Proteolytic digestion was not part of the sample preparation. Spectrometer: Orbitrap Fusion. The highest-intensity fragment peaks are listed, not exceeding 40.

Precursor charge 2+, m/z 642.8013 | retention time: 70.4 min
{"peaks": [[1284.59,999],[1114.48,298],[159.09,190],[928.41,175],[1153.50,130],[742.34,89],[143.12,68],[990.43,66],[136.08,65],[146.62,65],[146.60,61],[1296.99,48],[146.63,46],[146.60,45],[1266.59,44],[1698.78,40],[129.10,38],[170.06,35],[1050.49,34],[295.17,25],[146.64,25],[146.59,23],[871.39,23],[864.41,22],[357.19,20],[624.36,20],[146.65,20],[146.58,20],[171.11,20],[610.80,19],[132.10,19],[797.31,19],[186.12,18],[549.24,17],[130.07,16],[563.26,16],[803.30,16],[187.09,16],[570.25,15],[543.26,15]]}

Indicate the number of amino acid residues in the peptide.
Length: 11 residues.

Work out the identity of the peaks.
132.10 -> y1 +L | 295.17 -> y2 +Y | 742.34 -> y6 | 871.39 -> y7 +E | 928.41 -> y8 +G | 1114.48 -> y9 +W | 171.11 -> b2 +GI | 357.19 -> b3 +W | 543.26 -> b5 +GE | 990.43 -> b9 | 1153.50 -> b10 +Y | 864.41 -> y8-CH4SO | 1050.49 -> y9-CH4SO | 549.24 -> y9-NH3(2+) | 143.12 -> a2 | 610.80 -> precursor-CH4SO(2+) | 1284.59 -> precursor | 186.12 -> int GK | 136.08 -> Imm-Y | 159.09 -> Imm-W

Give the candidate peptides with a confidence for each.
GIWGEGKDM[Oxidation]YL, probability 99%